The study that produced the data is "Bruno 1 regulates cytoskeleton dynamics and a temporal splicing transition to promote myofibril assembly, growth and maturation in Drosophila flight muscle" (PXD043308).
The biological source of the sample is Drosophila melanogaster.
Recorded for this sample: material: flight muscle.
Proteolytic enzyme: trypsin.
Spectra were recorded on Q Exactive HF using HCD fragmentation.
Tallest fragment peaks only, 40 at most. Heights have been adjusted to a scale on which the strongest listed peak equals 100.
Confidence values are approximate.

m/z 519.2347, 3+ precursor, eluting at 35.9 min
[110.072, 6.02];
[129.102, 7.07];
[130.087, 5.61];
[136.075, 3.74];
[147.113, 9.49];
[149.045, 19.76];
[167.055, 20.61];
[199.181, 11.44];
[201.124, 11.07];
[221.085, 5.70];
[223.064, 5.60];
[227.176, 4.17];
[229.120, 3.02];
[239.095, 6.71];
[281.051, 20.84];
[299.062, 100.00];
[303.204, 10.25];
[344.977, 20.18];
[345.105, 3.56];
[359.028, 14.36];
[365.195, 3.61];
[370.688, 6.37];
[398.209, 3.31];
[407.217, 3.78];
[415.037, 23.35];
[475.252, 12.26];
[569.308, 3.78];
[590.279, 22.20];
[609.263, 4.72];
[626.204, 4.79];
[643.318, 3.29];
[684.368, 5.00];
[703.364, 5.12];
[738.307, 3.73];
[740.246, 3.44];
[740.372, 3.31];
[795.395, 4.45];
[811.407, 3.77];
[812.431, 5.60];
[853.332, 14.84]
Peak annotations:
- 147.113: y1 +K
- 303.204: y3 +GV
- 475.252: y5 +GD
- 590.279: y6 +D
- 703.364: y7 +L
- 365.195: b3 +INH
- 609.263: b5 +ED
- 738.307: b6 +E
- 853.332: b7 +D
- 129.102: y1-H2O
- 130.087: y1-NH3
- 345.105: DGDG internal
- 110.072: immonium H
Match: INHEDEDLDGDGVK (99%)
Modified residues: none
Mass error: +1.6 ppm
Precursor neutral mass: 1554.682 Da